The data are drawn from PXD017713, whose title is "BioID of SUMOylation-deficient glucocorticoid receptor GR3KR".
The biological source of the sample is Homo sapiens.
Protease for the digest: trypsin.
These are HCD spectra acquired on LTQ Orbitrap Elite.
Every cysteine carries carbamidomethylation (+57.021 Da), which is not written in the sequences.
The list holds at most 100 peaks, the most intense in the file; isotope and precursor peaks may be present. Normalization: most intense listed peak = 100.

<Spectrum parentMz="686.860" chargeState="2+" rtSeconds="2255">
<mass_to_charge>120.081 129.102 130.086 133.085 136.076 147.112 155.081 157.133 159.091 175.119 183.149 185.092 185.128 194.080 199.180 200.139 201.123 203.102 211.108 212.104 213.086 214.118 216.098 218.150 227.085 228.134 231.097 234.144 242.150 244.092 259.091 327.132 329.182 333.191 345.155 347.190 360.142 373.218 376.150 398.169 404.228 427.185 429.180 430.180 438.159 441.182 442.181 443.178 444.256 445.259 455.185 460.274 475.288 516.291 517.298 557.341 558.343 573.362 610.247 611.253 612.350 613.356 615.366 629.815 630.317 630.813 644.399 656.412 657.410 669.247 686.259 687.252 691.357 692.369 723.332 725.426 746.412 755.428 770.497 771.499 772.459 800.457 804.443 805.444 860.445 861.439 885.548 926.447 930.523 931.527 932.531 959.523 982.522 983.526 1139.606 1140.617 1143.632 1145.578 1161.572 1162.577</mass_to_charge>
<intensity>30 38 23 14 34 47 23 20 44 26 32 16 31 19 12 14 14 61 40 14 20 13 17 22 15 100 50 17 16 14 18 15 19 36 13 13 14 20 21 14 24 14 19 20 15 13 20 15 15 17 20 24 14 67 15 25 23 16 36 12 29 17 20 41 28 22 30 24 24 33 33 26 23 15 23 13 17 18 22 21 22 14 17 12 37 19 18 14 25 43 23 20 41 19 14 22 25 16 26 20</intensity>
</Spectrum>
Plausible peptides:
1) LPGGNEIGMVAWK as its M+1 isotope (0.75)
Neutral mass: 1371.705 Da (M+1 peak)
Fragment annotation: [(129.10, "y1-H2O"), (130.09, "y1-NH3"), (147.11, "y1"), (159.09, "imm(W)"), (183.15, "a2"), (333.19, "y2"), (404.23, "y3"), (629.82, "y12²⁺"), (630.32, "y12²⁺ M+1"), (630.81, "y12²⁺ M+2"), (691.36, "y6"), (804.44, "y7"), (805.44, "y7 M+1"), (1161.57, "y11"), (1162.58, "y11 M+1")]